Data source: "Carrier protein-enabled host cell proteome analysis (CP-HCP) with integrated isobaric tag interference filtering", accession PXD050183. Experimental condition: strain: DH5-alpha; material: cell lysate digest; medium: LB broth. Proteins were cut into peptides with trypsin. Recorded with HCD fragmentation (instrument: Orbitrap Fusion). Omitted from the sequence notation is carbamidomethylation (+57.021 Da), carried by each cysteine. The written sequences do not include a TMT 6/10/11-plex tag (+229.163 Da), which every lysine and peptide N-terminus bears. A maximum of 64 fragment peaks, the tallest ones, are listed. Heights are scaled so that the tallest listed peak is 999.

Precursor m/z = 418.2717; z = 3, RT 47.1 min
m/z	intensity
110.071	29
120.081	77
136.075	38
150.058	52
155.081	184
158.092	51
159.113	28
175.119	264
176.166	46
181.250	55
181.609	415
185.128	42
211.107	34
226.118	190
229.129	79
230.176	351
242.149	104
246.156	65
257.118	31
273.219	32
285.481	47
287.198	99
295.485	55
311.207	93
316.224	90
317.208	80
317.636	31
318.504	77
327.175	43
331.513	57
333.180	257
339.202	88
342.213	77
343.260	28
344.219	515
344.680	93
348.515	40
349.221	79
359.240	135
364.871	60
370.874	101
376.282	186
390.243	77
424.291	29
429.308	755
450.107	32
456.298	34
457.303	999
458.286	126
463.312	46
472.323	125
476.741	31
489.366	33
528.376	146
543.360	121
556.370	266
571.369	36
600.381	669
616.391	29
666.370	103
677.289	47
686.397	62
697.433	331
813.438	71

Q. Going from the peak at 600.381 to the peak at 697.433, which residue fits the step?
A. A residue mass of 97.053, that of proline (P), matches the observed gap of 97.052.

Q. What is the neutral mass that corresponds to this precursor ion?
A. Neutral mass = 3 × (m/z − 1.00728) = 1251.793 Da.

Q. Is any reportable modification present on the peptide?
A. No modification to report.

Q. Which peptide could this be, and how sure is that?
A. GGLVPGALLAR (very strong)

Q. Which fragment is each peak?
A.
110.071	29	none
120.081	77	none
136.075	38	none
150.058	52	none
155.081	184	internal PG
158.092	51	y(1)-NH3
159.113	28	none
175.119	264	y(1)
176.166	46	none
181.250	55	none
181.609	415	none
185.128	42	internal AL
211.107	34	none
226.118	190	internal PGA
229.129	79	y(2)-NH3
230.176	351	none
242.149	104	internal GAL
246.156	65	y(2)
257.118	31	none
273.219	32	none
285.481	47	none
287.198	99	none
295.485	55	none
311.207	93	none
316.224	90	none
317.208	80	none
317.636	31	none
318.504	77	none
327.175	43	none
331.513	57	none
333.180	257	none
339.202	88	internal PGAL
342.213	77	y(3)-NH3
343.260	28	none
344.219	515	none
344.680	93	none
348.515	40	none
349.221	79	y(7)^2
359.240	135	y(3)
364.871	60	none
370.874	101	none
376.282	186	none
390.243	77	y(8)-NH3^2
424.291	29	none
429.308	755	none
450.107	32	none
456.298	34	none
457.303	999	none
458.286	126	none
463.312	46	none
472.323	125	y(4)
476.741	31	none
489.366	33	none
528.376	146	none
543.360	121	y(5)
556.370	266	b(4)
571.369	36	none
600.381	669	y(6)
616.391	29	none
666.370	103	none
677.289	47	none
686.397	62	none
697.433	331	y(7)
813.438	71	none

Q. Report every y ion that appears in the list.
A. y1, y2, y3, y4, y5, y6 and y7.

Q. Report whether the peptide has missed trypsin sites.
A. Missed cleavages: none.